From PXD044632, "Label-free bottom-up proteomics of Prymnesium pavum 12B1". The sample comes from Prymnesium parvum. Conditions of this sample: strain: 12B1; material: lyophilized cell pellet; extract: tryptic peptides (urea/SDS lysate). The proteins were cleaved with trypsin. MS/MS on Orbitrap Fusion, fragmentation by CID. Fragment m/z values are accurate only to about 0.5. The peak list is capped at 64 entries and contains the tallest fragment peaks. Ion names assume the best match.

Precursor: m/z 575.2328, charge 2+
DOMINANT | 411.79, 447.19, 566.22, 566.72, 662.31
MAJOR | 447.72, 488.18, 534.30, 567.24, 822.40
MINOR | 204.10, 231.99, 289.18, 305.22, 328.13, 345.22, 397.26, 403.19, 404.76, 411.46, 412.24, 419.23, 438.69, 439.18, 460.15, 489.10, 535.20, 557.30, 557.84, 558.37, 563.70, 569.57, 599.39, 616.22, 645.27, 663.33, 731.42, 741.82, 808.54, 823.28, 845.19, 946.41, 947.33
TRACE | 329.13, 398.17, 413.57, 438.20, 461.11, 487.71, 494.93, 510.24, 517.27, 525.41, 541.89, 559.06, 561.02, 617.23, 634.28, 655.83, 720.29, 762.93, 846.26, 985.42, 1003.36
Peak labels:
y2 204.10
y3 305.22
b3 328.13
y7++ 411.79
y4 419.23
y8++ 447.19
a4 460.15
b4 488.18
b4 13C 489.10
y5-NH3 517.27
y5 534.30
y5 13C 535.20
precursor-H2O++ 566.72
b5 616.22
b5 13C 617.23
y6-NH3 645.27
y6 662.31
y6 13C 663.33
y7 822.40
y7 13C 823.28
b7 845.19
b7 13C 846.26
b8 946.41
b8 13C 947.33
b9-H2O 985.42
b9 1003.36
Proposed peptides:
#1 C[Pyro-carbamidomethyl]IAC[Carbamidomethyl]QDNTGK: medium